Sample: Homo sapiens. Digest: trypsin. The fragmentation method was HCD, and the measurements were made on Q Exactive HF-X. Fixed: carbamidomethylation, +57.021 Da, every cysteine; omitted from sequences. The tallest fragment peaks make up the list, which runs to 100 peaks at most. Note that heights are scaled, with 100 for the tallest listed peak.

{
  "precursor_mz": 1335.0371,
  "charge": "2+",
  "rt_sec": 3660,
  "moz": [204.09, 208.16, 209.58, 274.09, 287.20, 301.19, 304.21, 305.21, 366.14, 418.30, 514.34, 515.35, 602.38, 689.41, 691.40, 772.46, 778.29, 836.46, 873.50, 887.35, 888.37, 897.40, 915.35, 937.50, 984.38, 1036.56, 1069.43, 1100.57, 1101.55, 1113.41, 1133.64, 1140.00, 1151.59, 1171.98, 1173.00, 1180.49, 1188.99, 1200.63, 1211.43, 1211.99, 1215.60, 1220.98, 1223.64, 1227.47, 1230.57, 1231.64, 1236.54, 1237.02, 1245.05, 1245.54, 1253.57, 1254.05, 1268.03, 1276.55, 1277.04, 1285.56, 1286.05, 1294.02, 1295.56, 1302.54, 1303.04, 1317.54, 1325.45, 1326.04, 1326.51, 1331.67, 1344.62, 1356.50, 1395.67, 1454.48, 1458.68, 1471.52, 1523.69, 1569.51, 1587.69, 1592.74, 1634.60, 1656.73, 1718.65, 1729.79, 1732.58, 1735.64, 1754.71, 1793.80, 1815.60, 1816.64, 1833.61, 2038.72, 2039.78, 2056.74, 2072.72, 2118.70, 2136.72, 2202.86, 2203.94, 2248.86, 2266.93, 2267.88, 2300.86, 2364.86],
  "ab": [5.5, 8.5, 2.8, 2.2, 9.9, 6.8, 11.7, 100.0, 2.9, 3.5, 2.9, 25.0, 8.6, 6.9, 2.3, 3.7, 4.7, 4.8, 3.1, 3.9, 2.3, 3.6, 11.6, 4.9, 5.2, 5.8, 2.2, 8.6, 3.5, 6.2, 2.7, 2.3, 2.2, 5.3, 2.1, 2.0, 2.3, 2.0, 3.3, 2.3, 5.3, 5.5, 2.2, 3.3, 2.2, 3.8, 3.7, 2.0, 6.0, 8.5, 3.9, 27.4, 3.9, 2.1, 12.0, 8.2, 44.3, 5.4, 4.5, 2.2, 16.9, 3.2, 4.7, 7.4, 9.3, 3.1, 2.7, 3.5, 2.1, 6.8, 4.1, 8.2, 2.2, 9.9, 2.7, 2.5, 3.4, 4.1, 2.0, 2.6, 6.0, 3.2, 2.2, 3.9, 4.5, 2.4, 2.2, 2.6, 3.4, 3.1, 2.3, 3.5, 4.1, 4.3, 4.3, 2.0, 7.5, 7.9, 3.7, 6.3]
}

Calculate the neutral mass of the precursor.
In daltons, 2668.060, from (m/z − 1.00728) × 2.

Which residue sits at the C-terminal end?
K, lysine.

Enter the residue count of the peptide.
Number of residues: 23.

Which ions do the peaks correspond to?
208.16 = y2, 287.20 = y3-H2O, 305.21 = y3, 418.30 = y4, 515.35 = y5, 602.38 = y6, 689.41 = y7, 778.29 = b7, 836.46 = y8, 873.50 = y9-CH4SO, 887.35 = a8, 897.40 = y16-H3PO4 2+, 915.35 = b8, 937.50 = y9, 984.38 = b9-H3PO4, 1036.56 = y10-CH4SO, 1069.43 = y18 2+, 1100.57 = y10, 1113.41 = b10-H3PO4, 1151.59 = y11-CH4SO, 1171.98 = y21-H3PO4 2+, 1211.99 = y21-H2O 2+, 1215.60 = y11, 1220.98 = y21 2+, 1227.47 = b11-H3PO4, 1286.05 = precursor-H3PO4 2+, 1303.04 = precursor-CH4SO 2+, 1325.45 = b11, 1326.04 = precursor-H2O 2+, 1326.51 = precursor-NH3 2+, 1344.62 = y12, 1356.50 = b12-H3PO4, 1454.48 = b12, 1458.68 = y13, 1471.52 = b13-H3PO4, 1569.51 = b13, 1587.69 = y14, 1634.60 = b14-H3PO4, 1656.73 = y15-H3PO4, 1732.58 = b14, 1735.64 = b15-H3PO4, 1754.71 = y15, 1793.80 = y16-H3PO4, 1815.60 = b15-H2O, 1833.61 = b15, 2056.74 = b18-H3PO4, 2136.72 = b18-H2O, 2248.86 = y19-H2O, 2266.93 = y19, 2300.86 = b20-CH4SO, 2364.86 = b20

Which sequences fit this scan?
LDSSEMDHS[Phospho]ENEDYTM[Oxidation]SSPLPGK[Label:2H(4)]
P(correct): 99%

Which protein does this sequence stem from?
Sister chromatid cohesion protein PDS5 homolog B (PDS5B, Q9NTI5), residues 1174 to 1196.

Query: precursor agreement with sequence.
The error is +3.8 ppm relative to the theoretical m/z of 1335.0321.